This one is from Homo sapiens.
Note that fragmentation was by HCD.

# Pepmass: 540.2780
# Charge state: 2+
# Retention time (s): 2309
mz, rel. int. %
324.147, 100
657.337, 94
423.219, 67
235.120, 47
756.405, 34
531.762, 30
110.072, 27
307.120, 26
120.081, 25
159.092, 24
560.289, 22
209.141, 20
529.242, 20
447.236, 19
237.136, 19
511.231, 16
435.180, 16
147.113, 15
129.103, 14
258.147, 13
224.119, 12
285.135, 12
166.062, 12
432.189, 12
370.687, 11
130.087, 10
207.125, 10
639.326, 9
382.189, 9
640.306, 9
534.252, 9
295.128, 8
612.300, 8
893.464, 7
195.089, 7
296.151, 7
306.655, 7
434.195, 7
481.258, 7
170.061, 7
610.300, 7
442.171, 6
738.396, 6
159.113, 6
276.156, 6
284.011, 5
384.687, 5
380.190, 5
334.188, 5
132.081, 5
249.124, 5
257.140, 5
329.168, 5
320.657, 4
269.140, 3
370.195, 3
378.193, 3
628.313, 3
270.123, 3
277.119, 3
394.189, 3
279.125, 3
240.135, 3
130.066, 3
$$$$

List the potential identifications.
WHVPHFEK
Chance of being right: 99%

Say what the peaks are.
- imm. H, 110.072
- imm. F, 120.081
- y1-H2O, 129.103
- y1-NH3, 130.087
- y1, 147.113
- imm. W, 159.092
- internal PH-CO, 207.125
- internal HV-CO, 209.141
- internal PH, 235.120
- internal HV, 237.136
- internal FE-CO, 249.124
- internal HF-CO, 257.140
- y2-H2O, 258.147
- y2, 276.156
- internal FE, 277.119
- internal HF, 285.135
- a2, 296.151
- y5-NH3²⁺, 320.657
- b2, 324.147
- b5²⁺, 329.168
- internal HVP, 334.188
- y6-NH3²⁺, 370.195
- internal PHF, 382.189
- b3, 423.219
- y7²⁺, 447.236
- internal VPHF, 481.258
- internal PHFE, 511.231
- p-NH3²⁺, 531.762
- y4, 560.289
- y5-NH3, 640.306
- y6-H2O, 738.396
- y6, 756.405
- y7, 893.464

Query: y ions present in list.
y1, y2, y4, y6 and y7.